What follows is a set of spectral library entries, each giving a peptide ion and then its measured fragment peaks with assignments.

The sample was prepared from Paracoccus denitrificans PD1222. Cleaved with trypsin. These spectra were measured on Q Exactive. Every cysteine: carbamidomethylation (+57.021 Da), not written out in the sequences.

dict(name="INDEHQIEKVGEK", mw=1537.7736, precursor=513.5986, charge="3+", ions=[
    (110.07, 999, "immonium H"),
    (125.80, 87),
    (129.10, 603, "y1-H2O"),
    (130.09, 187, "y1-NH3"),
    (130.49, 88),
    (136.08, 164),
    (146.06, 177),
    (147.11, 436, "y1"),
    (155.08, 89),
    (175.12, 372),
    (183.11, 360),
    (191.08, 377),
    (219.08, 130),
    (226.12, 103),
    (228.14, 174, "b2"),
    (230.08, 99, "internal ND"),
    (333.18, 510, "y3"),
    (422.21, 370),
    (432.25, 330, "y4"),
    (521.27, 157),
    (534.30, 154, "y9++"),
    (592.31, 300),
    (645.33, 175),
    (656.33, 177, "y11++"),
    (689.39, 175, "y6"),
    (704.83, 109),
    (705.34, 125),
    (713.35, 755, "y12++"),
    (755.39, 115),
    (779.34, 113),
    (802.46, 291),
    (808.39, 186),
    (831.42, 118),
    (895.42, 144),
    (930.53, 169, "y8")
])
Match probability: 0.99